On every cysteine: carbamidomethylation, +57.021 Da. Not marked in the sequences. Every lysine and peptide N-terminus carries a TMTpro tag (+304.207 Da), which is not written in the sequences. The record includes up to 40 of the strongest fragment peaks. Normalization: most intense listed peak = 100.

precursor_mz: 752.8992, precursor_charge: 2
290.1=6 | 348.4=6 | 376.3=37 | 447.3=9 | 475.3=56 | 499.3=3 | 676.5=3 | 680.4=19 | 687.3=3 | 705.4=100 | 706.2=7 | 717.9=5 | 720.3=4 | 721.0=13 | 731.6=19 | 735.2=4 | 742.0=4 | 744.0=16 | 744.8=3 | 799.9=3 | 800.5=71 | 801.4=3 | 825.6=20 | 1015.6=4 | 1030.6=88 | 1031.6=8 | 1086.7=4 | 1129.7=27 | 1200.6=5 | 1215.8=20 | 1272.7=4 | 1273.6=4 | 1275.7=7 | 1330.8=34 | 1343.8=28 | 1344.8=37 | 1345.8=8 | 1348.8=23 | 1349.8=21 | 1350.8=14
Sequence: AVPLDGSAAEDR
Confidence in the match: 0.99
Modifications: only the fixed ones
Calculated mass: 1503.7854 Da
Precursor error: -1.0 ppm
Share of listed intensity explained: 66%
Measured neutral mass: 1503.784 Da
Specificity: one end was not made by the enzyme
Order not shown by the fragments: P3-D5, G6-A8
Fragment ions: 705.4: y7+; 1030.6: y10+; 800.5: b5+; 475.3: b2+; 376.3: b1+; 1330.8: b11+; 1129.7: y11+; 1215.8: b10+; 744.0: p-H2O++; 447.3: a2+; 1031.6: y10+ isotope; 706.2: y7+ isotope; 290.1: y2+; 348.4: a1+; 1086.7: b9+; 1015.6: b8+; 801.4: b5+ isotope; 687.3: y7-H2O+

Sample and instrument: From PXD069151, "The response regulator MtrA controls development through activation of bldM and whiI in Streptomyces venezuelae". Sample source (organism): Streptomyces venezuelae. Conditions of this sample: strain: NRRL B-65442; material: mycelium from agar colonies; time: 5 days; mixed channels: wild type and mtrA deletion, each on MYM agar and R2YE agar; genome: NZ_CP018074.1. Digestion: trypsin. These are CID spectra acquired on Orbitrap Eclipse. Low-resolution MS/MS; allow 0.5 m/z on fragment masses.